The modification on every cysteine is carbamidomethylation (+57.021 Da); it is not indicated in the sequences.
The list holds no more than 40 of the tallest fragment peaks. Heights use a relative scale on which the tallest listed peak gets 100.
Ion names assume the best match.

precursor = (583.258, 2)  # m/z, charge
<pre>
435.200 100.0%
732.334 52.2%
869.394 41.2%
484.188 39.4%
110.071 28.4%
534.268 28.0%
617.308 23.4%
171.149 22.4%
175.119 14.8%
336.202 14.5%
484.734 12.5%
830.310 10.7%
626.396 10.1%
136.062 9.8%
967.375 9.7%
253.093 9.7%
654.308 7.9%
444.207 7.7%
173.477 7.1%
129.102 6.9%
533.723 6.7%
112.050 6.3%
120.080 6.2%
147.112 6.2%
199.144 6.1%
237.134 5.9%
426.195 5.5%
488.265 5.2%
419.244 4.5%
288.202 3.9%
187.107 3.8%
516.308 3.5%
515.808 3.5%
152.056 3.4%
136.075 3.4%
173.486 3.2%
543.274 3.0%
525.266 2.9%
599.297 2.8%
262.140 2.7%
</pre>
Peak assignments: 110.071: imm H, 171.149: a2, 175.119: y1, 199.144: b2, 237.134: internal VH, 253.093: internal HD, 288.202: y2, 336.202: b3, 419.244: y3, 435.200: y7-H3PO4²⁺, 484.188: y7²⁺, 484.734: y8-H3PO4²⁺, 488.265: y4-H3PO4, 533.723: y8²⁺, 534.268: parent-H3PO4²⁺, 617.308: y5-H3PO4, 732.334: y6-H3PO4, 830.310: y6, 869.394: y7-H3PO4, 967.375: y7
Call: VVHDES[Phospho]MLR (0.99)
Modifications: phosphorylation on S6; Monoisotopic mass: 1164.4999 Da; Explained intensity: 81%; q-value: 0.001; From protein: Biotin carboxylase (accC, T0C7L7); Location: 170-178; Organism: Alicyclobacillus acidoterrestris; Order not fixed by the main ion series: D4-S6

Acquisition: The analysed material came from Alicyclobacillus acidoterrestris. Sample conditions: material: cells; medium: AAM medium. Protease for the digest: trypsin. The instrument was Q Exactive HF, and the fragmentation method was HCD.